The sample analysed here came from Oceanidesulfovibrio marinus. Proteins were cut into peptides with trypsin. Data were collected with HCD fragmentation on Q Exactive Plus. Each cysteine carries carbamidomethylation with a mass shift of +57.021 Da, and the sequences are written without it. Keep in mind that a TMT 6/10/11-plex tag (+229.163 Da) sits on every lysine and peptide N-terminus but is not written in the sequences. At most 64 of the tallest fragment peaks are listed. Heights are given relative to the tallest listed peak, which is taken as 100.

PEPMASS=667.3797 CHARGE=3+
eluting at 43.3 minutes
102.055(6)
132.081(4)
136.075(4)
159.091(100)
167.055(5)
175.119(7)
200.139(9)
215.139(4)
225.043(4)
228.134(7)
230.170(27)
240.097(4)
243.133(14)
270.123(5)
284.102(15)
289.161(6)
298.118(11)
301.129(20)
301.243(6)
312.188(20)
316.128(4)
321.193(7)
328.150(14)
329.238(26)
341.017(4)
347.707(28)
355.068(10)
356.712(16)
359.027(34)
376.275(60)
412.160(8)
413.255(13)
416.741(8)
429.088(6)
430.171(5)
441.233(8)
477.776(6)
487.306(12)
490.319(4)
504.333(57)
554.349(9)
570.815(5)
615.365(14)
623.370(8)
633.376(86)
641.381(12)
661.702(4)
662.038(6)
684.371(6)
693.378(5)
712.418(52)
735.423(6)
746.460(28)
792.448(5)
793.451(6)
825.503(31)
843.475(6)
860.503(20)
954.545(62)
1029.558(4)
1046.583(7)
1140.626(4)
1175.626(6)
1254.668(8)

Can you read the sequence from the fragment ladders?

In neutral form, the 3+ precursor at m/z 667.3797 has a mass of 1999.117 Da.

y series, read from the C-terminus, beginning at water plus a proton (19.018):
y1 376.275: +357.257 = K(+229.16)
y2 504.333: +128.058 = Q
y3 633.376: +129.043 = E
y4 746.460: +113.084 = L/I
y5 860.503: +114.043 = N
y6 1046.583: +186.080 = W
y7 1175.626: +129.043 = E
Subtract the last y ion from the whole peptide (MH+): 824.50 = an unresolved gap

b ladder (N-terminus first), start = proton (1.007):
b1 329.238: +328.231 = V with the terminal +229.16
b3 554.349: +225.111 = possibly P + Q (order not shown)
b4 641.381: +87.032 = S
b5 712.418: +71.037 = A
b6 825.503: +113.085 = L/I
b7 954.545: +129.042 = E
b8 1140.626: +186.081 = W
b9 1254.668: +114.042 = N

The steps fix V{225.111}SALEWNLEQK, where a mass stands for residues that they leave open. L is written for L/I.

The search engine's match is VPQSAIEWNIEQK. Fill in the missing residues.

The gap of 225.111 is PQ, calculated 225.111.
The whole peptide comes to 1999.114 Da, against 1999.117 measured.

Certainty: 99%
Marked peaks:
* 159.091 = W immonium
* 633.376 = y3
* 954.545 = b7
* 376.275 = y1
* 504.333 = y2
* 712.418 = b5
* 825.503 = b6
* 746.460 = y4
* 230.170 = tag ion
* 329.238 = b1
* 301.129 = internal-WN
* 860.503 = y5
* 615.365 = y3-H2O
* 243.133 = internal-IE
* 487.306 = y2-NH3
* 641.381 = b4
* 298.118 = internal-EW-H2O
* 554.349 = b3
* 200.139 = internal-NI-CO
* 412.160 = internal-EWN-H2O
* 1254.668 = b9
* 623.370 = b4-H2O
* 1046.583 = y6
* 228.134 = internal-NI
* 843.475 = y5-NH3
* 301.243 = a1
* 1175.626 = y7
* 102.055 = E immonium
* 662.038 = p-NH3(3+) 13C
* 430.171 = internal-EWN
* 316.128 = internal-EW
* 1140.626 = b8
* 215.139 = internal-IE-CO
* 661.702 = p-NH3(3+)
* 1029.558 = y6-NH3